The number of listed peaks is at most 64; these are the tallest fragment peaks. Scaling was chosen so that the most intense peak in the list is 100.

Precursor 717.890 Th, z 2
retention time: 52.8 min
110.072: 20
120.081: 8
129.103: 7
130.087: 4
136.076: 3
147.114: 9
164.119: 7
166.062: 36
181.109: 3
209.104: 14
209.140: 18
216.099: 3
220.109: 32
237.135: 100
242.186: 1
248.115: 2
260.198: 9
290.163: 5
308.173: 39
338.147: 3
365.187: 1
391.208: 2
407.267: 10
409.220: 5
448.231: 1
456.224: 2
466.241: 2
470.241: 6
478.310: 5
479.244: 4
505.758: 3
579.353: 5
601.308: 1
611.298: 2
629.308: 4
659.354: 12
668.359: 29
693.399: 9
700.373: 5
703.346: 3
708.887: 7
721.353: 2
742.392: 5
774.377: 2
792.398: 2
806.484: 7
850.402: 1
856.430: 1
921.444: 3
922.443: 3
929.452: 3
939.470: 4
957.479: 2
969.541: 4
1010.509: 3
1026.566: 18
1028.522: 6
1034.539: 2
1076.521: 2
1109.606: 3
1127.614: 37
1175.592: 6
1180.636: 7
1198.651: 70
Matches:
1. VHATGYINTAFLK: good
Calculated mass: 1433.7667 Da
Explained intensity: 82%
Protein match: Amine oxidase [copper-containing] 2 (AOC2, O75106)
Position in protein: 483-495
Taxon: Homo sapiens
Measured neutral mass: 1433.765 Da
Residues whose order the peaks leave open: none
Ion assignments:
110.072: 20 (Imm-H)
120.081: 8 (Imm-F)
129.103: 7 (y1-H2O)
130.087: 4 (y1-NH3)
136.076: 3 (Imm-Y)
147.114: 9 (y1)
164.119: 7 (?)
166.062: 36 (?)
181.109: 3 (HA-CO internal)
209.104: 14 (HA internal)
209.140: 18 (a2)
216.099: 3 (NT internal)
220.109: 32 (?)
237.135: 100 (b2)
242.186: 1 (y2-H2O)
248.115: 2 (?)
260.198: 9 (y2)
290.163: 5 (b3-H2O)
308.173: 39 (b3)
338.147: 3 (?)
365.187: 1 (?)
391.208: 2 (b4-H2O)
407.267: 10 (y3)
409.220: 5 (b4)
448.231: 1 (b5-H2O)
456.224: 2 (?)
466.241: 2 (b5)
470.241: 6 (b9-H2O++)
478.310: 5 (?)
479.244: 4 (b9++)
505.758: 3 (b10-H2O++)
579.353: 5 (y5)
601.308: 1 (a6)
611.298: 2 (b6-H2O)
629.308: 4 (b6)
659.354: 12 (y12-H2O++)
668.359: 29 (y12++)
693.399: 9 (y6)
700.373: 5 (?)
703.346: 3 (?)
708.887: 7 (p-H2O++)
721.353: 2 (?)
742.392: 5 (b7)
774.377: 2 (?)
792.398: 2 (?)
806.484: 7 (y7)
850.402: 1 (?)
856.430: 1 (b8)
921.444: 3 (?)
922.443: 3 (?)
929.452: 3 (?)
939.470: 4 (b9-H2O)
957.479: 2 (b9)
969.541: 4 (y8)
1010.509: 3 (b10-H2O)
1026.566: 18 (y9)
1028.522: 6 (b10)
1034.539: 2 (?)
1076.521: 2 (?)
1109.606: 3 (y10-H2O)
1127.614: 37 (y10)
1175.592: 6 (b11)
1180.636: 7 (y11-H2O)
1198.651: 70 (y11)

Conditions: The sample derives from Homo sapiens. The protease here was trypsin. Fragmentation type: HCD.